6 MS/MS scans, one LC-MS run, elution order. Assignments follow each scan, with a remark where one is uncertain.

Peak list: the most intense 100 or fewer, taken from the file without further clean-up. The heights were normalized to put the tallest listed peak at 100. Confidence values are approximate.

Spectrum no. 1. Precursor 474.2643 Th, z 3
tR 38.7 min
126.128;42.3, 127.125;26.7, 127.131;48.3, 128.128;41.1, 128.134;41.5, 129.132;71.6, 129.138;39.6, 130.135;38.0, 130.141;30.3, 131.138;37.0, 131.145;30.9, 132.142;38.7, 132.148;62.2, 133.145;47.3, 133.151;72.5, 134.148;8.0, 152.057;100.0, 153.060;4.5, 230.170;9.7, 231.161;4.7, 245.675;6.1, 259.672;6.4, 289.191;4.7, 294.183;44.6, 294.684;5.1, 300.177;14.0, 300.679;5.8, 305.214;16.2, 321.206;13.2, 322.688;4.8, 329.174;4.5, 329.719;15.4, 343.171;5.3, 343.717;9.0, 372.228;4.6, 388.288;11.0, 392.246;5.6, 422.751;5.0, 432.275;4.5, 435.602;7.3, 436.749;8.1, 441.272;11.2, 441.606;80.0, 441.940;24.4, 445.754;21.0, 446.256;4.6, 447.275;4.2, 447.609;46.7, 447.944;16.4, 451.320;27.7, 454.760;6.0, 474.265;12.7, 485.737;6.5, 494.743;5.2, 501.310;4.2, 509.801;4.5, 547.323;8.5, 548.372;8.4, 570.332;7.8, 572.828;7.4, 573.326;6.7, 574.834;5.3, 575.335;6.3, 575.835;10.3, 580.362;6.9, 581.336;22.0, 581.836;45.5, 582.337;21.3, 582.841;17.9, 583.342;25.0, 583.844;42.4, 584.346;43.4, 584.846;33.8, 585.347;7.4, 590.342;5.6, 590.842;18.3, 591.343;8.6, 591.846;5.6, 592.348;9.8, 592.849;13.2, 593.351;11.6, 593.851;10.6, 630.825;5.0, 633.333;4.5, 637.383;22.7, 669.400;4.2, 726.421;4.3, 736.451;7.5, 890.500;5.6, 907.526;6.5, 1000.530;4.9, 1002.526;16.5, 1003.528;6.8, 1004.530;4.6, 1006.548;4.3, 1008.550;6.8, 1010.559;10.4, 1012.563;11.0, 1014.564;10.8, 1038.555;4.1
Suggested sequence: [TMTpro]-RGS[Phospho]VGEK[TMTpro] (99%)
Mods: a TMTpro tag on the N-terminus, phosphorylation on S3 and a TMTpro tag on K7
Calculated mass: 1419.7732 Da
Organism: Mus musculus
Assignments: [(126.128, "reporter ion"), (127.125, "reporter ion"), (127.131, "reporter ion"), (128.128, "reporter ion"), (128.134, "reporter ion"), (129.132, "reporter ion"), (129.138, "reporter ion"), (130.135, "reporter ion"), (130.141, "reporter ion"), (131.138, "reporter ion"), (131.145, "reporter ion"), (132.142, "reporter ion"), (132.148, "reporter ion"), (133.145, "reporter ion"), (133.151, "reporter ion"), (134.148, "reporter ion"), (231.161, "b1++"), (259.672, "b2++"), (294.183, "b3-H3PO4++"), (294.684, "b3-H3PO4++ 13C"), (305.214, "whole tag"), (343.171, "b3++"), (343.717, "b4-H3PO4++"), (372.228, "b5-H3PO4++"), (436.749, "b6-H3PO4++"), (441.606, "precursor-H3PO4+++"), (441.940, "precursor-H3PO4+++ 13C"), (451.320, "y1+"), (474.265, "precursor+++"), (485.737, "b6++"), (501.310, "b2-NH3+"), (580.362, "y2+"), (637.383, "y3+"), (736.451, "y4+")]

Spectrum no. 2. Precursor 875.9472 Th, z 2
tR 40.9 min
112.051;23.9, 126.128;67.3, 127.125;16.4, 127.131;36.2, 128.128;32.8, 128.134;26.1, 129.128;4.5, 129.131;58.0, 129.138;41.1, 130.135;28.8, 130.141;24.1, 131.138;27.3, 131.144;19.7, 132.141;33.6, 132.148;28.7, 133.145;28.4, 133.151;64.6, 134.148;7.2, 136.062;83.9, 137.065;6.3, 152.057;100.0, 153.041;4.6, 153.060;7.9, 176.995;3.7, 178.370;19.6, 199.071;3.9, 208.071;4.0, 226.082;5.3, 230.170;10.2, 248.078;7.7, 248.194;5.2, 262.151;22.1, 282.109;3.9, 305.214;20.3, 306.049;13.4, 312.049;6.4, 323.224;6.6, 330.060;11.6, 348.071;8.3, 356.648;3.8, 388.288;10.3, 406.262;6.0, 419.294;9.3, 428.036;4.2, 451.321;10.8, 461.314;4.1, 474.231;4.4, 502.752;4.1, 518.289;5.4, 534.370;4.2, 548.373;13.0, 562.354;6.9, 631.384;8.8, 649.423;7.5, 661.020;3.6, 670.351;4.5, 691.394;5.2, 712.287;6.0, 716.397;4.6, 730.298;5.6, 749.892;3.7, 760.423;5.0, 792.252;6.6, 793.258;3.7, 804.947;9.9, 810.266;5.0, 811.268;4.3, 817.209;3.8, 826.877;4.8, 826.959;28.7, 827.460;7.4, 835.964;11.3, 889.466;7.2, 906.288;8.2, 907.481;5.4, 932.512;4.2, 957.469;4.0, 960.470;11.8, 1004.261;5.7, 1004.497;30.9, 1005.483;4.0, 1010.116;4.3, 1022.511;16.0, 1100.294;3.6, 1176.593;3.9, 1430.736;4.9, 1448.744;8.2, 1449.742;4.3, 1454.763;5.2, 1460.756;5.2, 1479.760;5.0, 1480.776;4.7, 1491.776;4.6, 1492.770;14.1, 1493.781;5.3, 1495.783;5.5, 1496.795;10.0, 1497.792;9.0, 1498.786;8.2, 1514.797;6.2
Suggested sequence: [TMTpro]-RTSEEDT[Phospho]PK[TMTpro] (95%)
Mods: a TMTpro tag on the N-terminus, phosphorylation on T7 and a TMTpro tag on K9
Calculated mass: 1749.8795 Da
Organism: Mus musculus
Assignments: [(126.128, "reporter ion"), (127.125, "reporter ion"), (127.131, "reporter ion"), (128.128, "reporter ion"), (128.134, "reporter ion"), (129.128, "reporter ion"), (129.131, "reporter ion"), (129.138, "reporter ion"), (130.135, "reporter ion"), (130.141, "reporter ion"), (131.138, "reporter ion"), (131.144, "reporter ion"), (132.141, "reporter ion"), (132.148, "reporter ion"), (133.145, "reporter ion"), (133.151, "reporter ion"), (134.148, "reporter ion"), (305.214, "whole tag"), (451.321, "y1+"), (461.314, "b1+"), (502.752, "b6-H2O++"), (534.370, "a2+"), (548.373, "y2+"), (631.384, "b3-H2O+"), (760.423, "b4-H2O+"), (826.959, "precursor-H3PO4++"), (827.460, "precursor-H3PO4++ 13C"), (889.466, "b5-H2O+"), (907.481, "b5+"), (1004.497, "b6-H2O+"), (1005.483, "b6-NH3+"), (1022.511, "b6+")]

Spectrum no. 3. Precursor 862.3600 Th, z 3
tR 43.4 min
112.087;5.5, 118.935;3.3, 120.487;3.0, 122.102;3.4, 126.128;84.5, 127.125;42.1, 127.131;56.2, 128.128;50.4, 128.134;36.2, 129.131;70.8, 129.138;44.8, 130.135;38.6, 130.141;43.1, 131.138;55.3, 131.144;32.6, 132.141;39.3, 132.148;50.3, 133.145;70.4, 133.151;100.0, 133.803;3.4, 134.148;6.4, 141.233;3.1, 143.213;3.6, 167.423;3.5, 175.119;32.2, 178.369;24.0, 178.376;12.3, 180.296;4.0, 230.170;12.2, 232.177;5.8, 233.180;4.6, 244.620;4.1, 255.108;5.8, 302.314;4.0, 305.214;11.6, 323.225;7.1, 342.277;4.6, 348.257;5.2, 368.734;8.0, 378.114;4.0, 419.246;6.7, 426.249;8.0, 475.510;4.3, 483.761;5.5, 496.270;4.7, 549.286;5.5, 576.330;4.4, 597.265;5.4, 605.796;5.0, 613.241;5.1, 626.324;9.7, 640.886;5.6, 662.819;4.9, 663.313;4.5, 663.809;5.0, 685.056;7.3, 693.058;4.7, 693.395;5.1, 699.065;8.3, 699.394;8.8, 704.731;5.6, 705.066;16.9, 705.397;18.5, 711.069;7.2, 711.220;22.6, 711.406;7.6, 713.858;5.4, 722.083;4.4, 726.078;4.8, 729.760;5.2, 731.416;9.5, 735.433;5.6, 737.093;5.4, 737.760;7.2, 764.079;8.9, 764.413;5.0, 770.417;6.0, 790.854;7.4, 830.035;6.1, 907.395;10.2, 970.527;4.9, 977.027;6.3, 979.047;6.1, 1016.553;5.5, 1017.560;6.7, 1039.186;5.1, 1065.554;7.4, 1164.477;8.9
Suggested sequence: [TMTpro]-EDENDAS[Phospho]DDEDDDEK[TMTpro]R (90%)
Mods: a TMTpro tag on the N-terminus, phosphorylation on S7 and a TMTpro tag on K15
Calculated mass: 2584.0583 Da
Organism: Mus musculus
Assignments: [(112.087, "imm. R-NH3"), (126.128, "reporter ion"), (127.125, "reporter ion"), (127.131, "reporter ion"), (128.128, "reporter ion"), (128.134, "reporter ion"), (129.131, "reporter ion"), (129.138, "reporter ion"), (130.135, "reporter ion"), (130.141, "reporter ion"), (131.138, "reporter ion"), (131.144, "reporter ion"), (132.141, "reporter ion"), (132.148, "reporter ion"), (133.145, "reporter ion"), (133.151, "reporter ion"), (134.148, "reporter ion"), (175.119, "y1+"), (305.214, "whole tag"), (368.734, "y3++"), (426.249, "y4++"), (483.761, "y5++"), (549.286, "b2+"), (605.796, "y7++"), (790.854, "y11-H3PO4++"), (907.395, "b5+")]

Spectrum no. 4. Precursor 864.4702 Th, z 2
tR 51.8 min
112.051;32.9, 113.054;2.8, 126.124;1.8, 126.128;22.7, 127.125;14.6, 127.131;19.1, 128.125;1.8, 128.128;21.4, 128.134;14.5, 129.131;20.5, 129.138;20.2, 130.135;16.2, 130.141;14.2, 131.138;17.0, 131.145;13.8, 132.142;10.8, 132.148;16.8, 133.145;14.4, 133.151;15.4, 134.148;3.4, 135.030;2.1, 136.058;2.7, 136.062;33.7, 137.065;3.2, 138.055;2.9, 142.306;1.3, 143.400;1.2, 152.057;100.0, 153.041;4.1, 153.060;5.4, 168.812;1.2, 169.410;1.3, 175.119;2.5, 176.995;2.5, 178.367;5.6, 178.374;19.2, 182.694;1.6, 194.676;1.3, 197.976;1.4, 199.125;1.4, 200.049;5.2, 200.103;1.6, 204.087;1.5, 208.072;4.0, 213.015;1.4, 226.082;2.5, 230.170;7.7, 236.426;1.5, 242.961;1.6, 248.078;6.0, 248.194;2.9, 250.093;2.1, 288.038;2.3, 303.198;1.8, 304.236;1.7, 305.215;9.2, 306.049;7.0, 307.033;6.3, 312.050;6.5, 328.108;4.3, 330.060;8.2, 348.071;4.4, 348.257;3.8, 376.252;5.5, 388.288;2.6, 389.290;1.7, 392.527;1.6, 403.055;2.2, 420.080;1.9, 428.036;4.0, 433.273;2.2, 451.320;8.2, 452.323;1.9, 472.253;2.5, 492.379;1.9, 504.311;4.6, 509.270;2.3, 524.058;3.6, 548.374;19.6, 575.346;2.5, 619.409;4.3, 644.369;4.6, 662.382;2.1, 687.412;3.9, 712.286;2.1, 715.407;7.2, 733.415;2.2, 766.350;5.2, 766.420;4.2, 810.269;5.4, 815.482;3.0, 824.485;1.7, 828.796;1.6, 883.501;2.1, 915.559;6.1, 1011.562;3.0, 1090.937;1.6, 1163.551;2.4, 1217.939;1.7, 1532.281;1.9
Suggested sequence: [TMTpro]-AQAS[Phospho]APAQAPK[TMTpro] (99%)
Mods: a TMTpro tag on the N-terminus, phosphorylation on S4 and a TMTpro tag on K11
Calculated mass: 1726.9264 Da
Organism: Mus musculus
Assignments: [(126.124, "reporter ion"), (126.128, "reporter ion"), (127.125, "reporter ion"), (127.131, "reporter ion"), (128.125, "reporter ion"), (128.128, "reporter ion"), (128.134, "reporter ion"), (129.131, "reporter ion"), (129.138, "reporter ion"), (130.135, "reporter ion"), (130.141, "reporter ion"), (131.138, "reporter ion"), (131.145, "reporter ion"), (132.142, "reporter ion"), (132.148, "reporter ion"), (133.145, "reporter ion"), (133.151, "reporter ion"), (134.148, "reporter ion"), (305.215, "whole tag"), (348.257, "a1+"), (376.252, "b1+"), (451.320, "y1+"), (452.323, "y1+ 13C"), (504.311, "b2+"), (548.374, "y2+"), (575.346, "b3+"), (619.409, "y3+"), (644.369, "b4-H3PO4+"), (715.407, "b5-H3PO4+"), (815.482, "precursor-H3PO4++"), (883.501, "b7-H3PO4+"), (915.559, "y6+"), (1011.562, "b8-H3PO4+"), (1163.551, "b9-NH3+")]

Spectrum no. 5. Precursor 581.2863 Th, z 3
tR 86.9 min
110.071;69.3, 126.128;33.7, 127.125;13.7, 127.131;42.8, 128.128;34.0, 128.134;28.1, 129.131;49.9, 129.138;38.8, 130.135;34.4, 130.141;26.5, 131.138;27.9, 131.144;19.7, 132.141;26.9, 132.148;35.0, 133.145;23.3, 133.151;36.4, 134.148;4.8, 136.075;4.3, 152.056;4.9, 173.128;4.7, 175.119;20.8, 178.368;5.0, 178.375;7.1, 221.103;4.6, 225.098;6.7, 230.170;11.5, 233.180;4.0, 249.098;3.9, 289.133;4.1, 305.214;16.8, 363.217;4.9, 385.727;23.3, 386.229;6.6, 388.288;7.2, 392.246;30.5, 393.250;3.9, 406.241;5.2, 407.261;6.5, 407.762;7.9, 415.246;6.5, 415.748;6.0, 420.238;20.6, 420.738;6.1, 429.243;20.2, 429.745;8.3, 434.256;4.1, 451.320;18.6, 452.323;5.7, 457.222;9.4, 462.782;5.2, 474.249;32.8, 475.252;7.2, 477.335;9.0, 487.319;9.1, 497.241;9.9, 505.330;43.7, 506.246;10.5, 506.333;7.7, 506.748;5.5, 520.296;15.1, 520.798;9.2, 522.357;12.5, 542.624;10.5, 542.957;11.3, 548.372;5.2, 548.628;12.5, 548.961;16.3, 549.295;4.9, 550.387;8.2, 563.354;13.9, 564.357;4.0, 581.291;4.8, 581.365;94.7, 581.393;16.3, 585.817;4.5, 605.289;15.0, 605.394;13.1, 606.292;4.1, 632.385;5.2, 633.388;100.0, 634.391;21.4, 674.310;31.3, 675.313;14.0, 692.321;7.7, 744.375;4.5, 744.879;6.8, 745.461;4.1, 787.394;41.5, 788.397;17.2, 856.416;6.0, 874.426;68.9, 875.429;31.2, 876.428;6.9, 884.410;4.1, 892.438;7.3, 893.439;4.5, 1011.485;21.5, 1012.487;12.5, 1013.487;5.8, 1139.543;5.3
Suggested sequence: [TMTpro]-SIQHS[Phospho]ISMPAMR (85%) or [TMTpro]-SIQHSIS[Phospho]MPAMR (15%)
Mods: a TMTpro tag on the N-terminus and phosphorylation on S5
Calculated mass: 1740.8377 Da
Assignments, taking the likeliest candidate: [(110.071, "imm. H"), (126.128, "reporter ion"), (127.125, "reporter ion"), (127.131, "reporter ion"), (128.128, "reporter ion"), (128.134, "reporter ion"), (129.131, "reporter ion"), (129.138, "reporter ion"), (130.135, "reporter ion"), (130.141, "reporter ion"), (131.138, "reporter ion"), (131.144, "reporter ion"), (132.141, "reporter ion"), (132.148, "reporter ion"), (133.145, "reporter ion"), (133.151, "reporter ion"), (134.148, "reporter ion"), (175.119, "y1+"), (289.133, "y2-NH3+"), (305.214, "whole tag"), (385.727, "b4++"), (386.229, "b4++ 13C"), (392.246, "b1+"), (393.250, "b1+ 13C"), (420.238, "b5-H3PO4++"), (420.738, "b5-H3PO4++ 13C"), (457.222, "y4-NH3+"), (474.249, "y4+"), (475.252, "y4+ 13C"), (477.335, "a2+"), (487.319, "b2-H2O+"), (505.330, "b2+"), (506.246, "y9-H3PO4++"), (506.333, "b2+ 13C"), (506.748, "y9-H3PO4++ 13C"), (520.296, "b7-H3PO4++"), (520.798, "b7-H3PO4++ 13C"), (548.628, "precursor-H3PO4+++"), (548.961, "precursor-H3PO4+++ 13C"), (549.295, "precursor-H3PO4+++ 13C2"), (585.817, "b8-H3PO4++"), (605.289, "y5+"), (605.394, "a3+"), (606.292, "y5+ 13C"), (633.388, "b3+"), (634.391, "b3+ 13C"), (674.310, "y6-H2O+"), (675.313, "y6-H2O+ 13C"), (692.321, "y6+"), (787.394, "y7-H2O+"), (788.397, "y7-H2O+ 13C"), (874.426, "y8-H3PO4+"), (875.429, "y8-H3PO4+ 13C"), (876.428, "y8-H3PO4+ 13C2"), (1011.485, "y9-H3PO4+"), (1012.487, "y9-H3PO4+ 13C"), (1013.487, "y9-H3PO4+ 13C2"), (1139.543, "y10-H3PO4+")]

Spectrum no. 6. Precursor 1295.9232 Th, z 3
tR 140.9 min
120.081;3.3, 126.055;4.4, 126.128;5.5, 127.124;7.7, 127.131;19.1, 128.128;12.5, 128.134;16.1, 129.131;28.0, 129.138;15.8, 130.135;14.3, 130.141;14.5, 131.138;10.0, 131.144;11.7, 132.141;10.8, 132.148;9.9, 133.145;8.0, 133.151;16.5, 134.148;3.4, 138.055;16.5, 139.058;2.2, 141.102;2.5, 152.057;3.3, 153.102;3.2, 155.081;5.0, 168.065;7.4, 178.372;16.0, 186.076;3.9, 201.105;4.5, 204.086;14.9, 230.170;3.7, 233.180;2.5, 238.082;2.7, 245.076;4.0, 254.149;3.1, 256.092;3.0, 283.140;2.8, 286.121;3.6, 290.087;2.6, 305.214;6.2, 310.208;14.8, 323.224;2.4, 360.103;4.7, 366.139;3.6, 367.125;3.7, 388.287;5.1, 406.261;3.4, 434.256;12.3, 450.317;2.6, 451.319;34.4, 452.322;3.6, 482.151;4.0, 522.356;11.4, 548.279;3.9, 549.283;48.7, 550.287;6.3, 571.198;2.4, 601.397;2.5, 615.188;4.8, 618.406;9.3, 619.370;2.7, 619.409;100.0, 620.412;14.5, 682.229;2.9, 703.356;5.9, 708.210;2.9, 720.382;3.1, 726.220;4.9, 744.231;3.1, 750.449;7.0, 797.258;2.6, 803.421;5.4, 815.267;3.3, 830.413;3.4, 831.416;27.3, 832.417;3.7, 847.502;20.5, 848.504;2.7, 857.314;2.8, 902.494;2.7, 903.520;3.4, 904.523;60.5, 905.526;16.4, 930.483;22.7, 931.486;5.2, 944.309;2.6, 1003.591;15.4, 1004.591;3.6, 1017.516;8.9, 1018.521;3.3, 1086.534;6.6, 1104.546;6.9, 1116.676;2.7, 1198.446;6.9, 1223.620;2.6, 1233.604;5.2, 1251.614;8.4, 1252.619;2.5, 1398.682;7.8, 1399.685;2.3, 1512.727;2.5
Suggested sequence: [TMTpro]-EDPGQVSSFFNSEEAES[Phospho]GEDEDIVGPMPAK[TMTpro] (50%) or [TMTpro]-EDPGQVSSFFNS[Phospho]EEAESGEDEDIVGPMPAK[TMTpro] (45%)
Organism: Mus musculus
Assignments, taking the likeliest candidate: [(120.081, "imm. F"), (126.128, "reporter ion"), (127.124, "reporter ion"), (127.131, "reporter ion"), (128.128, "reporter ion"), (128.134, "reporter ion"), (129.131, "reporter ion"), (129.138, "reporter ion"), (130.135, "reporter ion"), (130.141, "reporter ion"), (131.138, "reporter ion"), (131.144, "reporter ion"), (132.141, "reporter ion"), (132.148, "reporter ion"), (133.145, "reporter ion"), (133.151, "reporter ion"), (134.148, "reporter ion"), (155.081, "int PG"), (245.076, "int ED"), (254.149, "int VGP"), (283.140, "int PGQ"), (286.121, "int GPM"), (305.214, "whole tag"), (310.208, "y3++"), (360.103, "int DED"), (406.261, "a1+"), (434.256, "b1+"), (451.319, "y1+"), (452.322, "y1+ 13C"), (522.356, "y2+"), (549.283, "b2+"), (550.287, "b2+ 13C"), (601.397, "y3-H2O+"), (619.409, "y3+"), (620.412, "y3+ 13C"), (703.356, "b4+"), (750.449, "y4+"), (803.421, "a5+"), (831.416, "b5+"), (832.417, "b5+ 13C"), (847.502, "y5+"), (848.504, "y5+ 13C"), (902.494, "a6+"), (904.523, "y6+"), (905.526, "y6+ 13C"), (930.483, "b6+"), (931.486, "b6+ 13C"), (1003.591, "y7+"), (1004.591, "y7+ 13C"), (1017.516, "b7+"), (1018.521, "b7+ 13C"), (1086.534, "b8-H2O+"), (1104.546, "b8+"), (1116.676, "y8+"), (1223.620, "a9+"), (1233.604, "b9-H2O+"), (1251.614, "b9+"), (1252.619, "b9+ 13C"), (1398.682, "b10+"), (1399.685, "b10+ 13C"), (1512.727, "b11+")]

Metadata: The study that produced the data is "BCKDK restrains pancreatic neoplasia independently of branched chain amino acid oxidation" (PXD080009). The sample was prepared from Mus musculus. Recorded for this sample: material: pancreas tissue; extract: phosphopeptide enrichment (Fe-NTA). Proteins were digested with trypsin. Spectra from Orbitrap Fusion Lumos, fragmentation method HCD.